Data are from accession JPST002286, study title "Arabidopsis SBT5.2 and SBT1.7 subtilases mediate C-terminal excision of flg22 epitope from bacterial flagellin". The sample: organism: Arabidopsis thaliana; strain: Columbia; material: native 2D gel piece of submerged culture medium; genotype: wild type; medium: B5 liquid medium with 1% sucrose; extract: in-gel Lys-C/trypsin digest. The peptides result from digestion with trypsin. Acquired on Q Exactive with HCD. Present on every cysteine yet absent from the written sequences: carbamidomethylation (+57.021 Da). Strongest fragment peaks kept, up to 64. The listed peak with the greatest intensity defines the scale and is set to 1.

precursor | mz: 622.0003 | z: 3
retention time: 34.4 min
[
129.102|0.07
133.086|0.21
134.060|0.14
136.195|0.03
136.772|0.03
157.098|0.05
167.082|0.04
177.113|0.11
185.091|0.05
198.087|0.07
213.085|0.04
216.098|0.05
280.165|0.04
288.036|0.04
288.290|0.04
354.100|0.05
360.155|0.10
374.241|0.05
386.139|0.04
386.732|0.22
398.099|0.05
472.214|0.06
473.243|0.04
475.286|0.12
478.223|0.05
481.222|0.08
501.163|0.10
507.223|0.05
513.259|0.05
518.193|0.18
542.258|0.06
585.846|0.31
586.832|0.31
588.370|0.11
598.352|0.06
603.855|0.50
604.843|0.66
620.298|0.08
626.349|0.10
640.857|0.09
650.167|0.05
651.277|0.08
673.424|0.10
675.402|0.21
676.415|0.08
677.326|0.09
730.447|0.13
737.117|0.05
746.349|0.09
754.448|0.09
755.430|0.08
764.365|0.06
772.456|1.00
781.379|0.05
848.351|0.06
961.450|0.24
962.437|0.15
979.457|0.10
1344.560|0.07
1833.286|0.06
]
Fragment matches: 374.241 y3 +NLK, 475.286 y4 +T, 588.370 y5 +L, 675.402 y6 +S, 772.456 y7 +P, 386.732 y7 2+, 473.243 b4, 620.298 b5 +F, 677.326 b6 +G, 764.365 b7 +S, 979.457 b9 +QS, 129.102 y1-H2O, 754.448 y7-H2O, 755.430 y7-NH3, 746.349 b7-H2O, 961.450 b9-H2O, 962.437 b9-NH3, 360.155 int(PDF), 507.223 int(PDFF), 626.349 int(PSLTNL), 651.277 int(PDFFGS)
Potential peptides: {"IPDFFGSQSLPSLTNLK": 0.99}
Mods: none
Precursor error: +0.7 ppm
Intensity explained: 43%
Precursor neutral mass: 1862.979 Da